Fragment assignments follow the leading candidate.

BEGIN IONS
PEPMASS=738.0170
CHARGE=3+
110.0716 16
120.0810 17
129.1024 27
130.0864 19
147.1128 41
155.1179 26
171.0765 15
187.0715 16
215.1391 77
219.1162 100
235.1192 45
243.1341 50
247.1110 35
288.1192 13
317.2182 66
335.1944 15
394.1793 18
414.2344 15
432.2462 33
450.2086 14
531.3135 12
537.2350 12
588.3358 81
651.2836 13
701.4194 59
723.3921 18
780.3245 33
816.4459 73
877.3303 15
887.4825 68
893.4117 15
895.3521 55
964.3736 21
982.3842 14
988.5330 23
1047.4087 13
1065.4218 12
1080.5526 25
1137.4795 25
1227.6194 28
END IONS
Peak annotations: 147.1128 is y1; 317.2182 is y3; 432.2462 is y4; 531.3135 is y5; 588.3358 is y6; 701.4194 is y7; 816.4459 is y8; 887.4825 is y9; 988.5330 is y10; 243.1341 is b2; 893.4117 is b9; 1137.4795 is b11; 129.1024 is y1-H2O; 130.0864 is y1-NH3; 414.2344 is y4-H2O; 215.1391 is a2; 187.0715 is int. GE; 235.1192 is int. PH; 288.1192 is int. TAD; 450.2086 is int. PHSQ; 110.0716 is immonium H
Match: LEPHSQSGGEDSTADLGVDGIK (prob. 99%)
Mods: none
Molecular formula: C91H146N26O38
Intensity explained: 62%
Bond coverage: 12 of 21
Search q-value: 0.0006
Observed mass: 2211.029 Da
Order not shown by the fragments: L1-E2, P3-G9, E10-D11, G20-I21

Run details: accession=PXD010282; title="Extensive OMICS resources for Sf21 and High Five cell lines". The study's record names Spodoptera frugiperda and Trichoplusia ni. The sample: strain: Sf21; material: cells; extract: tryptic peptides, high pH reversed-phase prefractionated; method: MaxQuant Andromeda peak list, HCD FTMS. Proteins were digested with trypsin. Fragment peaks have been charge-reduced to 1+ wherever their charge could be determined.